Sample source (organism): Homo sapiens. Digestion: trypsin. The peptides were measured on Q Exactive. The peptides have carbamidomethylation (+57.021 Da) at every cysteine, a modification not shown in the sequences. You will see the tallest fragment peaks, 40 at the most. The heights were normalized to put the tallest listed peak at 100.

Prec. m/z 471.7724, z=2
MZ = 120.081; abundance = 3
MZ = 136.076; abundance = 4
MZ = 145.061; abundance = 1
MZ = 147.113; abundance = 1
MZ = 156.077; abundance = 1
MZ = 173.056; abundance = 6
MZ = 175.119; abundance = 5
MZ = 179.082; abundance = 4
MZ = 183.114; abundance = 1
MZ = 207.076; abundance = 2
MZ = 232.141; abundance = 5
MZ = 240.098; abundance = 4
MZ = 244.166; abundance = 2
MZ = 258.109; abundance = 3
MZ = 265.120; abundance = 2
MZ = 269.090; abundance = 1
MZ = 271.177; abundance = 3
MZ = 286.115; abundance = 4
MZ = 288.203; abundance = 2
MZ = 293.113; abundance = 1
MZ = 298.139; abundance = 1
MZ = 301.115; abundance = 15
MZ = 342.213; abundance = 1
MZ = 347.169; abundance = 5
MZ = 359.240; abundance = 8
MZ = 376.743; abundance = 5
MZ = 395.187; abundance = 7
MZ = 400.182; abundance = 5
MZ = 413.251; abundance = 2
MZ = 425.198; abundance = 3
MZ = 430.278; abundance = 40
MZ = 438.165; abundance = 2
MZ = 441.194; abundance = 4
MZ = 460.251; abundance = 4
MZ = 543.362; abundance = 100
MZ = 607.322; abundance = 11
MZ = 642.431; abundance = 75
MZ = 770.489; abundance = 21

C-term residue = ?
R (arginine).

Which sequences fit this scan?
[+43.0058]-EQVIAALR [good]

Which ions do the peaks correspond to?
* 145.061 = a1
* 173.056 = b1
* 175.119 = y1
* 271.177 = y2-NH3
* 288.203 = y2
* 301.115 = b2
* 342.213 = y3-NH3
* 359.240 = y3
* 400.182 = b3
* 413.251 = y4-NH3
* 430.278 = y4
* 543.362 = y5
* 642.431 = y6
* 770.489 = y7